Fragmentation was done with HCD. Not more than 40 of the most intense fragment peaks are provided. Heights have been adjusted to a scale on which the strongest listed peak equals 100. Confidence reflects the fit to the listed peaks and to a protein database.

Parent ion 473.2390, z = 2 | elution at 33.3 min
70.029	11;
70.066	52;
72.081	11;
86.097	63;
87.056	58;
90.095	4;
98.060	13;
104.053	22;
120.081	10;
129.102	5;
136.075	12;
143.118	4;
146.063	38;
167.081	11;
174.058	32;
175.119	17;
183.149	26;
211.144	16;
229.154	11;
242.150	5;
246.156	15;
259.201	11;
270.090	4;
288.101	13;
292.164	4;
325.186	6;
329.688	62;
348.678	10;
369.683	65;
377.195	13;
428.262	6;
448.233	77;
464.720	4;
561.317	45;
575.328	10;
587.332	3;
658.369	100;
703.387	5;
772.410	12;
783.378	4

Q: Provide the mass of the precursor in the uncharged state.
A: Computed: 944.463 Da. Method: (m/z − 1.00728) × 2.

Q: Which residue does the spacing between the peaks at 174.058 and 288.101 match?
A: Subtraction gives 114.043, which matches the residue mass of asparagine (N) (114.043).

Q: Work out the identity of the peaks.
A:
  658.37 y6
  448.23 y4
  86.10 Imm-L/I
  329.69 y6++
  87.06 Imm-N
  70.07 Imm-P
  561.32 y5
  146.06 a1
  174.06 b1
  183.15 internal PI-CO
  104.05 Imm-M
  175.12 y1
  211.14 internal PI
  246.16 y2
  377.20 y3
  288.10 b2
  772.41 y7
  325.19 internal NPI
  464.72 precursor-NH3++
  270.09 b2-H2O

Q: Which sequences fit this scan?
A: [Acetyl]-MNPIAMAR - 99%

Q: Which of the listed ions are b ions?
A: b1 and b2.